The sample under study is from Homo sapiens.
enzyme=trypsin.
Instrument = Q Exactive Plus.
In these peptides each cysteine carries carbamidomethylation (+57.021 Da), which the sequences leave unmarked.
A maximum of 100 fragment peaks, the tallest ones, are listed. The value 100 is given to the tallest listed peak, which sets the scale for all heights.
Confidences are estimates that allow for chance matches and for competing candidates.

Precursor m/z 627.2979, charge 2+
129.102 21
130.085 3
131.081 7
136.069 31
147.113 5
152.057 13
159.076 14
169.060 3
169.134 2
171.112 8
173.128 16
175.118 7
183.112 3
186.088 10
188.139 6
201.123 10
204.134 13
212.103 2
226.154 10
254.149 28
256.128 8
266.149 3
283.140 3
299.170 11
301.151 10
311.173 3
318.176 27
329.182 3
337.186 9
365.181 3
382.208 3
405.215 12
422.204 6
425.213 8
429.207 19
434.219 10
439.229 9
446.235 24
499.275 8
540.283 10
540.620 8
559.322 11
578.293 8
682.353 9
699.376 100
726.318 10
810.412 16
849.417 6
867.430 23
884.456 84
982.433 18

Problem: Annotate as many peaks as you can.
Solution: 129.102 y1-H2O, 130.085 y1-NH3, 131.081 a2, 147.113 y1, 159.076 b2, 171.112 internal LG, 173.128 internal SL-CO, 183.112 internal SL-H2O, 186.088 internal GQ, 201.123 internal SL, 204.134 y2, 254.149 b3-H2O, 299.170 internal LGQ, 301.151 y3-NH3, 311.173 b4-H2O, 318.176 y3, 329.182 b4, 429.207 y4-NH3, 439.229 b5-H2O, 446.235 y4, 499.275 y10-H3PO4²⁺, 559.322 y5, 699.376 y7-H3PO4, 726.318 y6, 884.456 y9-H3PO4, 982.433 y9

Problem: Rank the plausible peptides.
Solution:
  ASLGQAS(ph)IQNGK, 99%

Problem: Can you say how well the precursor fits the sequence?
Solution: Error in ppm: 0.0 (calculated m/z 627.2979).

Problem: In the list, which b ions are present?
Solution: b2 and b4.

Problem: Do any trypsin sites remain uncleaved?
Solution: Missed cleavages: none.